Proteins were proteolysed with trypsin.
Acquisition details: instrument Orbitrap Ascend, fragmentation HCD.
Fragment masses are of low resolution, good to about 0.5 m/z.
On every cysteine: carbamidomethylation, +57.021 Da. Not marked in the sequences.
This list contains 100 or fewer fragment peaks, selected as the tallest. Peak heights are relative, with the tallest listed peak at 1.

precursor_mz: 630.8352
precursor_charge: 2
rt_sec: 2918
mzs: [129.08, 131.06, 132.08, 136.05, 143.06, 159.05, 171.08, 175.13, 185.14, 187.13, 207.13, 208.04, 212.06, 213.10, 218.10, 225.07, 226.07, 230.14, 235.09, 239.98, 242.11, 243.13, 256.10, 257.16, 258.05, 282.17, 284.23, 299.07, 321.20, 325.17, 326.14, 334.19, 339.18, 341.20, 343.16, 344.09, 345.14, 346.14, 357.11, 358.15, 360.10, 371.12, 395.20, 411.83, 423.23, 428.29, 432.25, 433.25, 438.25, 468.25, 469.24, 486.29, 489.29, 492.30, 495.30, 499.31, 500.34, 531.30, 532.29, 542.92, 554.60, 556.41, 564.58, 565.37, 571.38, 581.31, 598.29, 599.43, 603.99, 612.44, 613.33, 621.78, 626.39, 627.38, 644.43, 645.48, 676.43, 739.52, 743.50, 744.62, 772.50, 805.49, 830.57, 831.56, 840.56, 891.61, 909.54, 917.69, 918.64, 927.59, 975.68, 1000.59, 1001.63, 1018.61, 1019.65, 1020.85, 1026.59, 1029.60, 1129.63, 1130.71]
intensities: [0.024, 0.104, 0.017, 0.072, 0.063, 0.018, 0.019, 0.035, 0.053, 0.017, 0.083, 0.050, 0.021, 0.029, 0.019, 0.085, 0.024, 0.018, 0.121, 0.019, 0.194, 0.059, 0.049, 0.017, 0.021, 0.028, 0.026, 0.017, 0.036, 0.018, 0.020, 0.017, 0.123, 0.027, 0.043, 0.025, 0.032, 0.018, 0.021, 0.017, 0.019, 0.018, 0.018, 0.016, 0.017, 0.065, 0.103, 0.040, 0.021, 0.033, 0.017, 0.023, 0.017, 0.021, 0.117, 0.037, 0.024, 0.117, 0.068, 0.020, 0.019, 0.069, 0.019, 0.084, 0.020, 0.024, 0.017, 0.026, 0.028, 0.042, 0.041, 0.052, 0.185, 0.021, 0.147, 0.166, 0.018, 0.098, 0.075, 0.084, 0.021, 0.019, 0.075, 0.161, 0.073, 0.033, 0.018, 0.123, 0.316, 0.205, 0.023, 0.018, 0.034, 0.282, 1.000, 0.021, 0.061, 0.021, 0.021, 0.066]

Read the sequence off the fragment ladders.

Precursor neutral mass is 1259.656 Da (m/z 630.8352, charge state 2+).

y series | from C-terminus | start H2O + H+ (19.018):
y? 185.14: +166.12 = unidentified residues
y? 242.11: +56.97 = G
y? 339.18: +97.07 = P
y? 438.25: +99.07 = V
y? 495.30: +57.05 = G
y? 626.39: +131.09 = M
y? 739.52: +113.13 = L/I
y? 840.56: +101.04 = T
y? 927.59: +87.03 = S
y? 1026.59: +99.00 = V
From the last y ion to the intact peptide (MH+): 234.07 = maybe A + Y, or F + S, or H + P, or M(+15.99) + S; order not shown

From the N-terminus, the b series, with one proton (1.007) as its origin:
b2 235.09: +234.08 = maybe A + Y, or F + S, or H + P, or M(+15.99) + S; order not shown
b? 1019.65: +784.56 = unidentified residues
From the last b ion to the whole peptide (MH+ - H2O): 223.00 = unidentified residues

These singly charged ions give only part of the sequence: (234.08 Da)VSTLMGVPG(166.12 Da). Mass does not tell L from I, so L stands for either.

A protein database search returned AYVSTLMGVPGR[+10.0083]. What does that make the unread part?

The gap of 234.08 is AY, calculated 234.100.
The gap of 166.12 is R[+10.0083], calculated 166.109.
Whole peptide: calculated 1259.657 Da, measured 1259.656.

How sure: 99%
Annotated peaks:
  136.05 imm(Y)
  185.14 y1
  207.13 a2
  225.07 y2-NH3
  235.09 b2
  242.11 y2
  321.20 y3-H2O
  339.18 y3
  438.25 y4
  495.30 y5
  626.39 y6
  627.38 y6 isotope
  739.52 y7
  840.56 y8
  927.59 y9
  1001.63 b10-H2O
  1019.65 b10
  1026.59 y10